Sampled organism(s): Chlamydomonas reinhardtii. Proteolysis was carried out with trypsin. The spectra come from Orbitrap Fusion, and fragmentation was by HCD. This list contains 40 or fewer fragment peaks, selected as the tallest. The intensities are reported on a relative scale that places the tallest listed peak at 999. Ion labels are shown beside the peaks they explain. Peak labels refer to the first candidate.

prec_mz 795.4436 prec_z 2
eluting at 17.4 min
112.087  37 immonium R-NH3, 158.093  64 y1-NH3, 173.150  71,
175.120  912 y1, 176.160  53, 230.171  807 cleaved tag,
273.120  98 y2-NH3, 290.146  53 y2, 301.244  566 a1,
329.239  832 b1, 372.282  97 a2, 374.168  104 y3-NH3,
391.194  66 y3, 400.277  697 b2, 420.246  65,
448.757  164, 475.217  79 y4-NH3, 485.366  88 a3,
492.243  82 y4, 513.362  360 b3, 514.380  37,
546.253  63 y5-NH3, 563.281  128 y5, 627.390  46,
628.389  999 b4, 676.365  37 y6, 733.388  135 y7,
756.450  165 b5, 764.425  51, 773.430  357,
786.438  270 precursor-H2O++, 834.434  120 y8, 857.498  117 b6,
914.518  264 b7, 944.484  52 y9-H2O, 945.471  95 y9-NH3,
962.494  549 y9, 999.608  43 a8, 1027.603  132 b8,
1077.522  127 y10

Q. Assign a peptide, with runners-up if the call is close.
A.
  [TMT6plex]-VAIDQTGIATTDR (0.90)

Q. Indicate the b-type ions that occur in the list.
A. b1, b2, b3, b4, b5, b6, b7 and b8.

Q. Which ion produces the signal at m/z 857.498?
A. The ion at m/z 857.498 is b6, corresponding to the first 6 residues (VAIDQT), charge 1+.

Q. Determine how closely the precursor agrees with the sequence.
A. Error in ppm: +6.5 (calculated m/z 795.4384).

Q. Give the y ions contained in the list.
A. y1, y2, y3, y4, y5, y6, y7, y8, y9 and y10.